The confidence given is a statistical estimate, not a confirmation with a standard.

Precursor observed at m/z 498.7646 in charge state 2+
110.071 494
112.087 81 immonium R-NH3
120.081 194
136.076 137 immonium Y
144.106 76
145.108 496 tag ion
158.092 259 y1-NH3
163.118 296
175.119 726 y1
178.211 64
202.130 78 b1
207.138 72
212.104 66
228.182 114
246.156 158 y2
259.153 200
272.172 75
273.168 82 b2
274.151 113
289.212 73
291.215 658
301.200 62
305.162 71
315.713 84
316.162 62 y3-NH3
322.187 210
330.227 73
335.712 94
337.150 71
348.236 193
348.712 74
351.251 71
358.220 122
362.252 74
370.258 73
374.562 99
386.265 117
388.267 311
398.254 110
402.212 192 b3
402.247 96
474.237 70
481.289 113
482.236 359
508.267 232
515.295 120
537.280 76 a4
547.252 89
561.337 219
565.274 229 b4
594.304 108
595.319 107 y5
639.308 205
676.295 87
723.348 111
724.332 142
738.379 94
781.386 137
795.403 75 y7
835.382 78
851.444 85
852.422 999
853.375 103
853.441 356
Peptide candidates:
1. [iTRAQ4plex]-GAEYVSAR 0.99
Modifications: an iTRAQ 4-plex tag on the N-terminus
Chemical formula: C40[13C]3H69N12[15N]O14
Precursor mass error: -1.1 ppm
Explained intensity: 25%
Backbone bonds with an ion: 6 of 7
Precursor neutral mass: 995.515 Da
Order not shown by the fragments: V5-S6

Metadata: The sample analysed here came from Mus musculus. Conditions of this sample: material: sperm; itraq mix: Cmtm4 knockout and wild type. Digestion was done with trypsin. MS used: Q Exactive.